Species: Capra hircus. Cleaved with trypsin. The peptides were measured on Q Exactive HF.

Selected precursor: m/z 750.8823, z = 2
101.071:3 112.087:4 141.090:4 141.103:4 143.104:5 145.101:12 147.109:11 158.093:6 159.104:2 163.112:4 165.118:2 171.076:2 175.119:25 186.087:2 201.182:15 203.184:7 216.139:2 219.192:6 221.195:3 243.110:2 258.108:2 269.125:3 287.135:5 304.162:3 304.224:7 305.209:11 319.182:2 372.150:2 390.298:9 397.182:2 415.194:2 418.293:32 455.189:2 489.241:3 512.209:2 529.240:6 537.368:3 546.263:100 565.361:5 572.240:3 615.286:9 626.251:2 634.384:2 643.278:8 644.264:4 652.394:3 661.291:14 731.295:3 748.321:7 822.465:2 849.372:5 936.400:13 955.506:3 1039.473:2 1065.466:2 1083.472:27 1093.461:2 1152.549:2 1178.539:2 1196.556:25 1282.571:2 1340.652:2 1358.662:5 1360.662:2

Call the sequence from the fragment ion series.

The 2+ precursor at m/z 750.8823 corresponds to a neutral mass of 1499.750 Da.

y ions, from the C-terminus, starting at water plus a proton (19.018):
y1 175.119: +156.101 = R
y2 304.162: +129.043 = E
y4 489.241: +185.079 = a gap (could be A + N, or G + Q, in either order)
y5 546.263: +57.022 = G
y6 661.291: +115.028 = a mass that would fit D
y7 748.321: +87.030 = S
y8 849.372: +101.051 = T
y9 936.400: +87.028 = S
y10 1083.472: +147.072 = F
From: last y ion; to: whole peptide (MH+); difference: 417.29 = L/I with the terminal +304.21

Start at 1.007 (a proton) and follow the b series from the N-terminus:
b1 418.293: +417.286 = L/I with the terminal +304.21
b2 565.361: +147.068 = F
b3 652.394: +87.033 = S
b? 955.506: +303.112 = a stretch that the mass alone does not identify

Together the steps give (+304.21)-LFSTS(115.028 Da)G(185.079 Da)ER, with each open stretch written as its mass. L = Leu or Ile.

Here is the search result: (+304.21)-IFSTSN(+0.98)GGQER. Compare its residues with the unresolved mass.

N(+0.98) weighs 115.027, for the gap of 115.028.
GQ weighs 185.080, for the gap of 185.079.
The whole peptide comes to 1499.752 Da, against 1499.750 measured.

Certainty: secure
Fragment ions:
* 175.12 = y1
* 304.16 = y2
* 489.24 = y4
* 546.26 = y5
* 661.29 = y6
* 748.32 = y7
* 849.37 = y8
* 936.40 = y9
* 1083.47 = y10
* 418.29 = b1
* 565.36 = b2
* 652.39 = b3
* 955.51 = b6
* 158.09 = y1-NH3
* 287.14 = y2-NH3
* 415.19 = y3-NH3
* 529.24 = y5-NH3
* 643.28 = y6-H2O
* 644.26 = y6-NH3
* 731.30 = y7-NH3
* 1065.47 = y10-H2O
* 634.38 = b3-H2O
* 822.47 = b5-H2O
* 390.30 = a1
* 537.37 = a2
* 186.09 = internal GQ
* 243.11 = internal GGQ
* 258.11 = internal QE
* 372.15 = internal GGQE
* 101.07 = immonium Q
* 112.09 = immonium R-NH3